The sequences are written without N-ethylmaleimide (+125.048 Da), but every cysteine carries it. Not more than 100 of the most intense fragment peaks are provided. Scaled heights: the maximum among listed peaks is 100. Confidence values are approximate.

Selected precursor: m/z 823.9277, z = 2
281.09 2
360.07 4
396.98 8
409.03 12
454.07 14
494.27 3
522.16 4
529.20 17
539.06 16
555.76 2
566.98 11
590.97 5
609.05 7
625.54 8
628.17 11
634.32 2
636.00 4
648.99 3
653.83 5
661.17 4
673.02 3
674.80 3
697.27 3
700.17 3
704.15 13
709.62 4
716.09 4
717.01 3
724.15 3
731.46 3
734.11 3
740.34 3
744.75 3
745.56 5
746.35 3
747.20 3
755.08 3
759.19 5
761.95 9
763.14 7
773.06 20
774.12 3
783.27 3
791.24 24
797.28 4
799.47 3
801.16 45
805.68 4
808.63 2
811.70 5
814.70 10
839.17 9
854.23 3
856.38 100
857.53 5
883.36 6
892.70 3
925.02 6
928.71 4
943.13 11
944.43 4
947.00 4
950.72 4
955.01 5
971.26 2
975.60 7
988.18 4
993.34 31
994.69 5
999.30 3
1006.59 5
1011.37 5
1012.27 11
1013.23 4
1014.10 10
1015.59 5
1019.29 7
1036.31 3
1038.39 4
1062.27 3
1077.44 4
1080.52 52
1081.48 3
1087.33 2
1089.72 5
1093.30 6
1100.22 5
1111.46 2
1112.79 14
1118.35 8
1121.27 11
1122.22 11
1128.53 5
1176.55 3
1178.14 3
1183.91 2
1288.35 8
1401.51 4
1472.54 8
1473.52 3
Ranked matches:
1) CPAGISHPMVGLLAR	99%
Modifications: only the fixed ones | Error: -1.5 ppm | Order not shown by the fragments: C1-A3, P8-M9, G11-L12
Peak identities:
| m/z | ion |
|---|---|
| 396.98 | b3 |
| 454.07 | b4 |
| 529.20 | y5 |
| 539.06 | a5 |
| 566.98 | b5 |
| 628.17 | y6 |
| 773.06 | b7-18 |
| 774.12 | b7-18 isotope |
| 791.24 | b7 |
| 814.70 | precursor-18^2+ |
| 856.38 | y8 |
| 857.53 | y8 isotope |
| 993.34 | y9 |
| 1019.29 | b9 |
| 1080.52 | y10 |
| 1081.48 | y10 isotope |
| 1118.35 | b10 |
| 1176.55 | y11-17 |
| 1288.35 | b12 |
| 1401.51 | b13 |
| 1472.54 | b14 |
| 1473.52 | b14 isotope |

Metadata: Protease: trypsin. MS2 spectra: CID, acquired on Orbitrap Fusion Lumos. Fragment masses are of low resolution, good to about 0.5 m/z.